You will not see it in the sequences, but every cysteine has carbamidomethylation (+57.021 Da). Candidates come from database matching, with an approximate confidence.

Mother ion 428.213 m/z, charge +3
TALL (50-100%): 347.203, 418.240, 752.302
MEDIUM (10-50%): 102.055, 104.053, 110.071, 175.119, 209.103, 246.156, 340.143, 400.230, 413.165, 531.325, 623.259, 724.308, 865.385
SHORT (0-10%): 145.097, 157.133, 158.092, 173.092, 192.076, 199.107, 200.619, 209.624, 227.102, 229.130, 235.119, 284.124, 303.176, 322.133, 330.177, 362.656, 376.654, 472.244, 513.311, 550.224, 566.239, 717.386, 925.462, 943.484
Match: MAHPEGELATAR
Estimated probability: 99%
Other contenders: -
Formula: C53H87N17O18S
Monoisotopic mass: 1281.6136 Da
Share of listed intensity explained: 95%
Neutral mass: 1281.617 Da
Order not fixed by the main ion series: M1-H3, P4-E5
Identified fragments: 418.240 = y4, 347.203 = y3, 752.302 = b7, 340.143 = b3, 175.119 = y1, 110.071 = Imm-H, 531.325 = y5, 246.156 = y2, 104.053 = Imm-M, 400.230 = y4-H2O, 865.385 = b8, 623.259 = b6, 102.055 = Imm-E, 209.103 = int(AH), 413.165 = int(PEGE), 724.308 = a7, 943.484 = y9, 229.130 = y2-NH3, 284.124 = int(PEG), 158.092 = y1-NH3, 472.244 = y9²⁺, 173.092 = int(AT), 227.102 = int(PE), 235.119 = int(HP), 330.177 = y3-NH3, 145.097 = int(AT-CO), 566.239 = b5, 199.107 = int(PE-CO), 200.619 = y4-H2O²⁺, 209.624 = y4²⁺, 376.654 = b7²⁺, 513.311 = y5-H2O, 322.133 = b3-H2O, 717.386 = y7

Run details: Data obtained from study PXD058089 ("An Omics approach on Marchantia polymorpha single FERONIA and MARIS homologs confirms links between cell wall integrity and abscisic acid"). The origin of the sample is Marchantia polymorpha. The sample: run type: fraction series; material: thallus with rhizoids; pooled conditions: Tak-1, Tak-2, Mpfer-1, Mpmri-1; extract: strong cation exchange fractionation; fraction: SCX fraction 8. Protease: trypsin. The mass spectrometer used was Q Exactive Plus, with HCD as the fragmentation method.